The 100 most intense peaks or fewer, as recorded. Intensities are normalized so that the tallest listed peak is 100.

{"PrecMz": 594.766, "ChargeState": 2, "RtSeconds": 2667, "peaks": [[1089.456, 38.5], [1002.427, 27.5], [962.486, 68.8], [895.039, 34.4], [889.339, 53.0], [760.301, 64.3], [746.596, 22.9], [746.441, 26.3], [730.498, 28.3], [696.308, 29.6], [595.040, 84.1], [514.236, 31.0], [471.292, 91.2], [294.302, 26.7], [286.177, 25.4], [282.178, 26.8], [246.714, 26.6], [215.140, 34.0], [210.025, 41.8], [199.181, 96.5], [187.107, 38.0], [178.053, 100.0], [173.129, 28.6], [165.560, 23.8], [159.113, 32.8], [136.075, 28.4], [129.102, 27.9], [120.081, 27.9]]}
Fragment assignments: y_4 = 514.236 | y_6 = 760.301 | y_7 = 889.339 | y_8 = 1002.427 | y_9 = 1089.456 | b_2 = 187.107 | y_1-H2O = 129.102 | b_3-H2O = 282.178 | a_2 = 159.113 | imm. Y = 136.075
Best match: VSLEDMYM[Oxidation]GK [95%] or VSLEDM[Oxidation]YMGK [5%]
The site of the modification is ambiguous.
Modifications: oxidation on M8 | Monoisotopic mass: 1187.5202 Da | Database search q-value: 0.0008 | Measured neutral mass: 1187.517 Da

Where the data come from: The proteins underwent trypsin digestion. Spectra were acquired by HCD fragmentation; the instrument was Q Exactive.